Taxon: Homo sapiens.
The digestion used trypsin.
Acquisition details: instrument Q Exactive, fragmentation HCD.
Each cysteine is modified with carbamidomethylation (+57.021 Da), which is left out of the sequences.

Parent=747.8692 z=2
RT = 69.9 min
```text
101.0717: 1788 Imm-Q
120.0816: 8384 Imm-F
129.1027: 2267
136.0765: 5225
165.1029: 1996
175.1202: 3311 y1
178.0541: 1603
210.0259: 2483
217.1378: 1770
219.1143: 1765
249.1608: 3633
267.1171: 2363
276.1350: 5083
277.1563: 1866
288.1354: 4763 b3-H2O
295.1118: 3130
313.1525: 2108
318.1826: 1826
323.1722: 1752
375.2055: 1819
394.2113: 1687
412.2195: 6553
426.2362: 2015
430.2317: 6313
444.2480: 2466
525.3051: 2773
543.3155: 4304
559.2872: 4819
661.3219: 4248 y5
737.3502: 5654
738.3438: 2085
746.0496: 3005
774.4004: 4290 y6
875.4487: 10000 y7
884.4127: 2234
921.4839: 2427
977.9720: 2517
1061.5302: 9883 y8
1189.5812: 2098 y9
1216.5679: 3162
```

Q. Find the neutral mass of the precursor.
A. The calculation (m/z − 1.00728) × 2 returns 1493.724 Da.

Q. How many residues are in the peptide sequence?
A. It contains 12 residues.

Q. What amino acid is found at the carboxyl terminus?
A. Arginine, i.e. R.

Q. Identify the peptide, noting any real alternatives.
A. GTFQWTIEEEVR, probability 99%

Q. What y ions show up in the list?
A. y1, y5, y6, y7, y8 and y9.

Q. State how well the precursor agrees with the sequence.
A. The calculated m/z comes out at 747.8648, for an error of +5.9 ppm.

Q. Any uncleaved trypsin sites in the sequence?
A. There are none.

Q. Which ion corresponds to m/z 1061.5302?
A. m/z 1061.5302 is due to y8, that is, the last 8 residues (WTIEEEVR), charge 1+.